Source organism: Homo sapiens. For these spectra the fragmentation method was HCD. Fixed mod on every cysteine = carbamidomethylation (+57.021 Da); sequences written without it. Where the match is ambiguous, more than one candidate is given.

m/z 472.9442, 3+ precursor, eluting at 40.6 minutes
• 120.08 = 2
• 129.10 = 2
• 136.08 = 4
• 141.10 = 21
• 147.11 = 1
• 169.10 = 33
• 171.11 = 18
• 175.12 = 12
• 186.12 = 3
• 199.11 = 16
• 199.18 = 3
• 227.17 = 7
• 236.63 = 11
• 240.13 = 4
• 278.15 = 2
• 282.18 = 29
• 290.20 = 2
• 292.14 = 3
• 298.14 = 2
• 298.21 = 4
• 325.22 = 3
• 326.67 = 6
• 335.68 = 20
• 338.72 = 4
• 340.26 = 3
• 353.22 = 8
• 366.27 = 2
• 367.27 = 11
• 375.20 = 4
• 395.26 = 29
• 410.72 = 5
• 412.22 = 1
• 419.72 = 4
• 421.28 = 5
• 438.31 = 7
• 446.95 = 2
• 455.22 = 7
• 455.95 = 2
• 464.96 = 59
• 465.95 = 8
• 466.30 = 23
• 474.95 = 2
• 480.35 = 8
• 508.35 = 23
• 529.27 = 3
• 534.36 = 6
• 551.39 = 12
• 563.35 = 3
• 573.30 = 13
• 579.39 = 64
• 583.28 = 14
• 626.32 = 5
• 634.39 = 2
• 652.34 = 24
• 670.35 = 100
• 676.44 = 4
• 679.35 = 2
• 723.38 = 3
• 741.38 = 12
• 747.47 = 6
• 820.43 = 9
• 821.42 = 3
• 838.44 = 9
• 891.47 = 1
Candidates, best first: {"PALLLAPAPTPAER": "99%"}
Formula: C65H109N17O18 | Precursor error: -2.0 ppm | Matched intensity: 76%
Explained peaks: 175.12 is y1; 375.20 is y3; 236.63 is y4^2; 573.30 is y5; 670.35 is y6; 335.68 is y6^2; 741.38 is y7; 838.44 is y8; 419.72 is y8^2; 169.10 is b2; 282.18 is b3; 395.26 is b4; 508.35 is b5; 579.39 is b6; 676.44 is b7; 747.47 is b8; 455.22 is y4-NH3; 278.15 is y5-H2O^2; 652.34 is y6-H2O; 326.67 is y6-H2O^2; 723.38 is y7-H2O; 820.43 is y8-H2O; 410.72 is y8-H2O^2; 891.47 is y9-H2O; 141.10 is a2; 367.27 is a4; 480.35 is a5; 551.39 is a6; 171.11 is int(PT-CO); 199.11 is int(PT); 199.18 is int(LL-CO); 227.17 is int(LL); 240.13 is int(APA); 298.14 is int(PAE); 298.21 is int(ALL); 340.26 is int(LLL); 353.22 is int(LAPA)